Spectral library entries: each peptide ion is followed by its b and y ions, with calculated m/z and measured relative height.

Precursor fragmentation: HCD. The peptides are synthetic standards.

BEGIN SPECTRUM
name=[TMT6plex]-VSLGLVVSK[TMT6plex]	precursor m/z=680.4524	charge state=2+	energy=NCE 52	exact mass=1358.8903
329.2386=81.0 [b1]; 376.2757=24.0 [y1]; 416.2707=84.0 [b2]; 463.3078=33.0 [y2];
529.3547=27.0 [b3]; 562.3762=17.0 [y3]; 586.3762=100.0 [b4]; 661.4446=6.0 [y4];
699.4603=32.0 [b5]; 798.5287=8.0 [b6]; 831.5501=2.0 [y6]
END SPECTRUM

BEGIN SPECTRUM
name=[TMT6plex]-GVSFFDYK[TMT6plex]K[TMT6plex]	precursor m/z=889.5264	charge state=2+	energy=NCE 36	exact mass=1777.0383
287.1917=33.0 [b1]; 376.2757=37.0 [y1]; 386.2601=36.0 [b2]; 473.2921=27.0 [b3];
506.3156=4.0 [y4++]; 579.8498=5.0 [y5++]; 620.3605=23.0 [b4]; 653.3840=5.0 [y6++];
696.9000=10.0 [y7++]; 701.8922=14.0 [b8++]; 733.5336=21.0 [y2]; 746.4342=6.0 [y8++];
767.4290=14.0 [b5]; 882.4559=100.0 [b6]; 896.5970=100.0 [y3]; 1011.6239=23.0 [y4];
1045.5192=12.0 [b7]; 1158.6923=23.0 [y5]; 1305.7607=15.0 [y6]; 1392.7927=35.0 [y7];
1402.7771=12.0 [b8]; 1491.8612=6.0 [y8]
END SPECTRUM

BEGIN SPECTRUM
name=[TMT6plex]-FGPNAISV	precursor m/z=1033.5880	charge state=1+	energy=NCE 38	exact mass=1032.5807
205.1183=3.0 [y2]; 377.2386=85.0 [b1]; 434.2601=75.0 [b2]; 531.3129=5.0 [b3];
600.3351=9.0 [y6]; 645.3558=100.0 [b4]; 716.3929=85.0 [b5]; 829.4769=20.0 [b6];
916.5090=7.0 [b7]
END SPECTRUM